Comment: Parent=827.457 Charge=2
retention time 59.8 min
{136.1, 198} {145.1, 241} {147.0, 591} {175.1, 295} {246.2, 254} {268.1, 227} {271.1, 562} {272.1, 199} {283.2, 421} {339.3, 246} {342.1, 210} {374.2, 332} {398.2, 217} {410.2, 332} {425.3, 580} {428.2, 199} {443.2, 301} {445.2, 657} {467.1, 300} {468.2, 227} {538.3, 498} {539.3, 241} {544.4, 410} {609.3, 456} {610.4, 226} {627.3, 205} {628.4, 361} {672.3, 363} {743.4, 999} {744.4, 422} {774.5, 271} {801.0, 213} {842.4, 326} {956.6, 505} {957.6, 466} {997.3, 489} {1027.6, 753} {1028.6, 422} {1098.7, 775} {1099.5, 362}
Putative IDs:
* AAQATLAANVAQVAQAR: 99%
Matched intensity: 66% | Bond coverage: 14 of 16 | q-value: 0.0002 | Residues whose order the peaks leave open: A1-Q3
What each peak is: 175.1 is y1, 246.2 is y2, 271.1 is b3, 342.1 is b4, 374.2 is y3, 425.3 is b5-H2O, 428.2 is y4-NH3, 443.2 is b5, 445.2 is y4, 538.3 is b6-H2O, 544.4 is y5, 609.3 is b7-H2O, 610.4 is b7-H2O isotope, 627.3 is b7, 672.3 is y6, 743.4 is y7, 744.4 is y7 isotope, 842.4 is y8, 956.6 is y9, 1027.6 is y10, 1028.6 is y10 isotope, 1098.7 is y11, 1099.5 is y11 isotope

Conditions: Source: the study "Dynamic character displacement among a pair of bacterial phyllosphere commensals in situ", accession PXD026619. The study's record names Rhizobium sp. Leaf68 and Sphingomonas sp. Leaf257. The peptides come from proteins digested with trypsin. Setup: Orbitrap Fusion, HCD. Expect fragment mass errors of up to 0.5 m/z.